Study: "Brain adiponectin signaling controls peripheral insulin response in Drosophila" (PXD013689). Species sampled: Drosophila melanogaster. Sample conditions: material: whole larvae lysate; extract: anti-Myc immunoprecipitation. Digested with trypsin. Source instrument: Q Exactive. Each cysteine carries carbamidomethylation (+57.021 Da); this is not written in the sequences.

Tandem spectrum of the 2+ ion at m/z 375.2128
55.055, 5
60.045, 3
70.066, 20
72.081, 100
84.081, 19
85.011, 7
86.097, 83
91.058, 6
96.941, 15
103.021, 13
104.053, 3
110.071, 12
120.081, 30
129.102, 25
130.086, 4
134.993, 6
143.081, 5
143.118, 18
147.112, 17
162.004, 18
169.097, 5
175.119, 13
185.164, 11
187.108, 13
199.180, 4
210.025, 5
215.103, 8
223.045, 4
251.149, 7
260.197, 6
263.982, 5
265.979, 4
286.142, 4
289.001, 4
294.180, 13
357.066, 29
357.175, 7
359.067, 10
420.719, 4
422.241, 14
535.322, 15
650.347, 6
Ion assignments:
* 147.112 = y1
* 294.180 = y2
* 422.241 = y4
* 535.322 = y5
* 650.347 = y6
* 215.103 = b2
* 129.102 = y1-H2O
* 130.086 = y1-NH3
* 187.108 = a2
* 357.175 = DLGA internal
* 72.081 = imm. V
* 84.081 = imm. K-NH3
* 86.097 = imm. L/I
* 120.081 = imm. F
Best candidate: VDLGAFK - 99%
Modified residues: none | Calculated mass: 748.4119 Da | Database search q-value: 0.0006 | Taxon: Drosophila melanogaster | Neutral mass: 748.411 Da | Residues the ladder does not order: G4-A5